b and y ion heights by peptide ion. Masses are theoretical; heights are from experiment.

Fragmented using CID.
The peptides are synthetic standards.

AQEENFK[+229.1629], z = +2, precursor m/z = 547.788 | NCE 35
    MZ:200.1030 y:17 label:b2
    MZ:329.1456 y:12 label:b3
    MZ:376.2757 y:100 label:y1
    MZ:448.2398 y:14 label:y5^2
    MZ:458.1881 y:24 label:b4
    MZ:512.2690 y:11 label:y6^2
    MZ:523.3442 y:36 label:y2
    MZ:572.2311 y:10 label:b5
    MZ:637.3871 y:33 label:y3
    MZ:719.2995 y:25 label:b6
    MZ:766.4297 y:29 label:y4
    MZ:895.4723 y:50 label:y5

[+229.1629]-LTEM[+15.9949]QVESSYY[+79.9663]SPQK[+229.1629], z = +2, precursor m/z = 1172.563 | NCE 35
    MZ:343.2543 y:8 label:b1
    MZ:376.2757 y:31 label:y1
    MZ:444.3019 y:9 label:b2
    MZ:504.3343 y:6 label:y2
    MZ:573.3445 y:39 label:b3
    MZ:601.3871 y:100 label:y3
    MZ:688.4191 y:64 label:y4
    MZ:699.3130 y:4 label:y9^2
    MZ:720.3799 y:12 label:b4
    MZ:748.8472 y:2 label:y10^2
    MZ:812.8765 y:4 label:y11^2
    MZ:848.4385 y:27 label:b5
    MZ:886.3942 y:1 label:y12^2
    MZ:931.4488 y:40 label:y5
    MZ:947.5070 y:42 label:b6
    MZ:1001.4393 y:4 label:y14^2
    MZ:1076.5496 y:84 label:b7
    MZ:1094.5121 y:51 label:y6
    MZ:1163.5815 y:30 label:b8
    MZ:1181.5441 y:33 label:y7
    MZ:1250.6135 y:32 label:b9
    MZ:1268.5762 y:82 label:y8
    MZ:1397.6188 y:18 label:y9
    MZ:1413.6769 y:12 label:b10
    MZ:1496.6871 y:25 label:y10
    MZ:1656.7065 y:27 label:b11
    MZ:1743.7386 y:14 label:b12
    MZ:1771.7811 y:12 label:y12
    MZ:1840.7914 y:1 label:b13
    MZ:1900.8237 y:2 label:y13
    MZ:1968.8500 y:13 label:b14

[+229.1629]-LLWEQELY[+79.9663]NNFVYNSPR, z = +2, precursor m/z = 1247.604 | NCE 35
    MZ:359.2037 y:7 label:y3
    MZ:456.3383 y:73 label:b2
    MZ:473.2467 y:30 label:y4
    MZ:555.7700 y:1 label:y9^2
    MZ:636.3100 y:82 label:y5
    MZ:642.4177 y:57 label:b3
    MZ:677.2848 y:5 label:y10^2
    MZ:733.8268 y:10 label:y11^2
    MZ:735.3784 y:47 label:y6
    MZ:771.4603 y:100 label:b4
    MZ:798.3481 y:4 label:y12^2
    MZ:862.3774 y:6 label:y13^2
    MZ:882.4468 y:49 label:y7
    MZ:899.5188 y:69 label:b5
    MZ:926.8987 y:9 label:y14^2
    MZ:996.4897 y:41 label:y8
    MZ:1019.9384 y:10 label:y15^2
    MZ:1028.5614 y:99 label:b6
    MZ:1076.4805 y:17 label:y16^2
    MZ:1110.5327 y:66 label:y9
    MZ:1141.6455 y:85 label:b7
    MZ:1353.5624 y:60 label:y10
    MZ:1384.6752 y:44 label:b8
    MZ:1466.6464 y:48 label:y11
    MZ:1498.7180 y:32 label:b9
    MZ:1595.6890 y:10 label:y12
    MZ:1612.7610 y:30 label:b10
    MZ:1723.7476 y:3 label:y13
    MZ:1759.8293 y:25 label:b11
    MZ:1852.7902 y:15 label:y14
    MZ:1858.8978 y:54 label:b12

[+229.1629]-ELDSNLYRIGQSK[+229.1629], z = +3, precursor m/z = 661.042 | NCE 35
    MZ:359.2128 y:6 label:b1
    MZ:376.2757 y:7 label:y1
    MZ:459.2901 y:2 label:y6^2
    MZ:463.3078 y:7 label:y2
    MZ:472.2969 y:4 label:b2
    MZ:540.8218 y:2 label:y7^2
    MZ:587.3238 y:43 label:b3
    MZ:591.3663 y:4 label:y3
    MZ:597.3638 y:4 label:y8^2
    MZ:610.8273 y:13 label:b8^2
    MZ:648.3878 y:17 label:y4
    MZ:654.3853 y:4 label:y9^2
    MZ:697.9013 y:100 label:y10^2
    MZ:755.4148 y:9 label:y11^2
    MZ:759.9093 y:2 label:b11^2
    MZ:761.4719 y:11 label:y5
    MZ:788.3987 y:7 label:b5
    MZ:803.4254 y:6 label:b12^2
    MZ:811.9568 y:24 label:y12^2
    MZ:901.4828 y:11 label:b6
    MZ:1064.5461 y:4 label:b7

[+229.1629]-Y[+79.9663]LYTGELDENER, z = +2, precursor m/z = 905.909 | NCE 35
    MZ:304.1616 y:4 label:y2
    MZ:418.2045 y:20 label:y3
    MZ:452.7040 y:1 label:y7^2
    MZ:473.1999 y:26 label:b1
    MZ:547.2471 y:91 label:y4
    MZ:586.2839 y:19 label:b2
    MZ:662.2740 y:18 label:y5
    MZ:669.8123 y:4 label:y11^2
    MZ:749.3473 y:31 label:b3
    MZ:775.3581 y:40 label:y6
    MZ:850.3950 y:12 label:b4
    MZ:961.4221 y:34 label:y8
    MZ:1036.4590 y:47 label:b6
    MZ:1062.4698 y:28 label:y9
    MZ:1149.5431 y:29 label:b7
    MZ:1225.5331 y:26 label:y10
    MZ:1264.5699 y:100 label:b8
    MZ:1338.6172 y:20 label:y11
    MZ:1393.6125 y:19 label:b9
    MZ:1507.6555 y:4 label:b10
    MZ:1636.6981 y:19 label:b11

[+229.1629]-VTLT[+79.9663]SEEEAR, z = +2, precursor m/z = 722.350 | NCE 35
    MZ:246.1561 y:88 label:y2
    MZ:317.1456 y:1 label:y5^2
    MZ:329.2386 y:57 label:b1
    MZ:360.6616 y:3 label:y6^2
    MZ:375.1987 y:51 label:y3
    MZ:430.2863 y:22 label:b2
    MZ:504.2412 y:100 label:y4
    MZ:507.7106 y:4 label:y8^2
    MZ:543.3704 y:43 label:b3
    MZ:558.2344 y:2 label:y9^2
    MZ:633.2839 y:23 label:y5
    MZ:811.4164 y:5 label:b5
    MZ:901.3299 y:14 label:y7
    MZ:940.4590 y:28 label:b6
    MZ:1014.4139 y:8 label:y8
    MZ:1069.5016 y:35 label:b7
    MZ:1115.4617 y:27 label:y9
    MZ:1198.5442 y:46 label:b8
    MZ:1269.5813 y:29 label:b9